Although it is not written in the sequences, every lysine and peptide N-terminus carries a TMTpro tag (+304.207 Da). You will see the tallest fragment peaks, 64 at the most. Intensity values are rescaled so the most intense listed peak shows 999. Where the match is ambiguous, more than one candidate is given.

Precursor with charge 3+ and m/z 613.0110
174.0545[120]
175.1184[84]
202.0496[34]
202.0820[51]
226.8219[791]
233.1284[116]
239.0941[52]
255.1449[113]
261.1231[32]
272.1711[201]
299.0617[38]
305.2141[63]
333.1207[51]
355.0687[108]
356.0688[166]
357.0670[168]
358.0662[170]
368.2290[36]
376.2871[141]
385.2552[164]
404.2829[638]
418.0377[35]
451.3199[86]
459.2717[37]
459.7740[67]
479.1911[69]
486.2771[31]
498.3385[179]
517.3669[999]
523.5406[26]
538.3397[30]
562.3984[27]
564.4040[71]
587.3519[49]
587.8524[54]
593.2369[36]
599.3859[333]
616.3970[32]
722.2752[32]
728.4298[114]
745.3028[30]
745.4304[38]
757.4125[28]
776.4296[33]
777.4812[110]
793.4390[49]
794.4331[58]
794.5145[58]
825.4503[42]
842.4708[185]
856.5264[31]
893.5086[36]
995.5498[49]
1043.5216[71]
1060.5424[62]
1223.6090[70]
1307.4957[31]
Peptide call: VIPYW(diox)NETILPR
How sure: probable, 90%
Elemental formula: C80[13C]7H134N18[15N]2O23 | Calculated monoisotopic mass: 1836.0106 Da | Explained intensity: 60% | Backbone bonds with an ion: 11 of 11 | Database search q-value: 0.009
What each peak is:
* 175.1184 = y1
* 233.1284 = int. PY-CO
* 255.1449 = y2-NH3
* 261.1231 = int. PY
* 272.1711 = y2
* 305.2141 = intact tag
* 333.1207 = int. W(diox)N
* 368.2290 = y3-NH3
* 376.2871 = a1
* 385.2552 = y3
* 404.2829 = b1
* 479.1911 = int. PYW(diox)
* 498.3385 = y4
* 517.3669 = b2
* 593.2369 = int. PYW(diox)N
* 599.3859 = y5
* 722.2752 = int. PYW(diox)NE
* 728.4298 = y6
* 777.4812 = b4
* 825.4503 = y7-NH3
* 842.4708 = y7
* 995.5498 = b5
* 1043.5216 = y8-NH3
* 1060.5424 = y8
* 1223.6090 = y9

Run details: Proteolysis: trypsin. Run on Orbitrap Fusion Lumos.